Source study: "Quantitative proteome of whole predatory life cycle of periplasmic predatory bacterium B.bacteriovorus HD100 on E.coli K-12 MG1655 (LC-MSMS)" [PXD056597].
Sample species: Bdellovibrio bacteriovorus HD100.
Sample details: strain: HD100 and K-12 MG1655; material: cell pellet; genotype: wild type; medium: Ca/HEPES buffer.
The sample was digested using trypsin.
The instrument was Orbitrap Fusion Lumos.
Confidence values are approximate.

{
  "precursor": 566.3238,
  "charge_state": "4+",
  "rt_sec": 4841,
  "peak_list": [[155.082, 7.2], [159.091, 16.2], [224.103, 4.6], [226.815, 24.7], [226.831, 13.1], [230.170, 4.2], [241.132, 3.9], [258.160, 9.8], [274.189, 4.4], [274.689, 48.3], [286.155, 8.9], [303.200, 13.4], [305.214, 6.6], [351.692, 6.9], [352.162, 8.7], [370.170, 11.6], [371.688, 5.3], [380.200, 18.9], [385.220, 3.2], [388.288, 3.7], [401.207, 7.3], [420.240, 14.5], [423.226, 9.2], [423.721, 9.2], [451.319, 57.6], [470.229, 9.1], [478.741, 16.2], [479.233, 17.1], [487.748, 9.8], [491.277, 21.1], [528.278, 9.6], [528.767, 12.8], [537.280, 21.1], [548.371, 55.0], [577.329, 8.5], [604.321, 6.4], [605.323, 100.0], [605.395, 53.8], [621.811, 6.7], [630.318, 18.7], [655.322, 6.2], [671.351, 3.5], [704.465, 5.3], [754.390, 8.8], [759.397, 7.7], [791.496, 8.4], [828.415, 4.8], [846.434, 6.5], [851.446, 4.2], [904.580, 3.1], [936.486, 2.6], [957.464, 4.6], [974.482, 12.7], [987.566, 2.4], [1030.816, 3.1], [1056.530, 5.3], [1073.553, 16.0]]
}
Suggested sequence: [TMTpro]-DANPGSQVWVLSVGPK[TMTpro] (99%)
Modifications: a TMTpro tag on the N-terminus and a TMTpro tag on K16
Elemental formula: C90[13C]14H166N22[15N]4O29
Calculated monoisotopic mass: 2261.2665 Da
Precursor error: -0.2 ppm
Explained intensity: 65%
Bonds covered: 13 of 15
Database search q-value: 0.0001
Species: Bdellovibrio bacteriovorus
Residues the ladder does not order: P4-G5, W9-V10
Ion assignments: {"451.319": "y1", "548.371": "y2", "274.689": "y2²⁺", "605.395": "y3", "303.200": "y3²⁺", "704.465": "y4", "791.496": "y5", "904.580": "y6", "420.240": "b1", "491.277": "b2", "605.323": "b3", "759.397": "b5", "846.434": "b6", "974.482": "b7", "1073.553": "b8", "828.415": "b6-H2O", "957.464": "b7-NH3", "1056.530": "b8-NH3", "577.329": "a3", "155.082": "int(PG)", "258.160": "int(VW-CO)", "286.155": "int(VW)", "370.170": "int(PGSQ)", "385.220": "int(VWV)", "655.322": "int(PGSQVW)", "159.091": "imm. W", "305.214": "tag ion"}